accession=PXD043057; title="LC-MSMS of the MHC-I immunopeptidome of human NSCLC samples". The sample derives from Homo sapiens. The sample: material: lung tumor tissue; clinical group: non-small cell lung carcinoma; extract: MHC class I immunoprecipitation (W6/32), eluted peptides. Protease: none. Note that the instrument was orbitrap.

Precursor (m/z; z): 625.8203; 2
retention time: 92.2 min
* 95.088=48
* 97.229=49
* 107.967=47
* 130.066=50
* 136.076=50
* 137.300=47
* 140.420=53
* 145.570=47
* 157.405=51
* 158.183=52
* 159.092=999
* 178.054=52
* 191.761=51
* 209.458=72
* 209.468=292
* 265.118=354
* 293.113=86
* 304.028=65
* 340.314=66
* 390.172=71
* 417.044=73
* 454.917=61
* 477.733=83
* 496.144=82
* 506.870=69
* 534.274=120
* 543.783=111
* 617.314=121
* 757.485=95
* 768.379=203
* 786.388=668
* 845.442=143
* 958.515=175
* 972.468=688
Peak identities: y6 at 845.442, b2 at 293.113, b6 at 786.388, b7 at 972.468, b6-H2O at 768.379, b7-H2O²⁺ at 477.733, b8-H2O²⁺ at 534.274, a2 at 265.118, imm(Y) at 136.076, imm(W) at 159.092
Plausible peptides: {"EYLSRHWLF": "99%"}
Modifications: none; Explained intensity: 64%; Backbone bonds with an ion: 4 of 8; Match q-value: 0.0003; Protein match: Vitamin K-dependent gamma-carboxylase (GGCX, P38435); Protein's organism: Homo sapiens; Measured neutral mass: 1249.626 Da